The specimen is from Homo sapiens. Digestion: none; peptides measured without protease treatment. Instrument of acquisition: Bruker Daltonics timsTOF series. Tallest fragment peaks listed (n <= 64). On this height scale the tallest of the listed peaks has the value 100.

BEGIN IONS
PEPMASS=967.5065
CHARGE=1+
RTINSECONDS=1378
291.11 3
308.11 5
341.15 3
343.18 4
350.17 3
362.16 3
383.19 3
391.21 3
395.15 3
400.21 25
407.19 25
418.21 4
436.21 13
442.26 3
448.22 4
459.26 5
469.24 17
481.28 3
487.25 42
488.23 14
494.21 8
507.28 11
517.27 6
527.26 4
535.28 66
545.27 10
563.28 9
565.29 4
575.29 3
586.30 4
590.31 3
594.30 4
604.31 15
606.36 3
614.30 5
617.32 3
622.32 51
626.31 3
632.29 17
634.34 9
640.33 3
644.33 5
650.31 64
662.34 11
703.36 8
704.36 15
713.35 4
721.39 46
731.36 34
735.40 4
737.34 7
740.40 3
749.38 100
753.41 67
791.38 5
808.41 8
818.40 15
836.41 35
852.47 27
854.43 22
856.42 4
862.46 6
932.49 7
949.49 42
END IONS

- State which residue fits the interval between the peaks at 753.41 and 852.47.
  Measured gap 99.06 versus residue mass 99.07: a match to valine (V).

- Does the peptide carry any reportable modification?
  No, nothing to report.

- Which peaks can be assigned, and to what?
  y4 = 481.28 | y7 = 753.41 | y8 = 852.47 | b3 = 343.18 | b4 = 400.21 | b5 = 487.25 | b6 = 650.31 | b7 = 749.38 | b8 = 836.41 | y7-H2O = 735.40 | b4-NH3 = 383.19 | b5-H2O = 469.24 | b6-H2O = 632.29 | b7-H2O = 731.36 | b8-H2O = 818.40 | a5 = 459.26 | a6 = 622.32 | a7 = 721.39 | a8 = 808.41 | parent-H2O = 949.49 | int. SYV = 350.17 | int. GSYV = 407.19 | int. KGSY = 436.21

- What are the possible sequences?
  DVKGSYVSI (confidence 0.99)

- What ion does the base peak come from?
  m/z 749.38 is labelled b7, which refers to the first 7 residues (DVKGSYV), charge 1+.

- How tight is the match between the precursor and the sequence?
  Expected m/z 967.5095; deviation -3.1 ppm.

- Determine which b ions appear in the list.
  b3, b4, b5, b6, b7 and b8.

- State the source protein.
  Spliceosome RNA helicase DDX39B (DDX39B, Q13838), residues 34 to 42.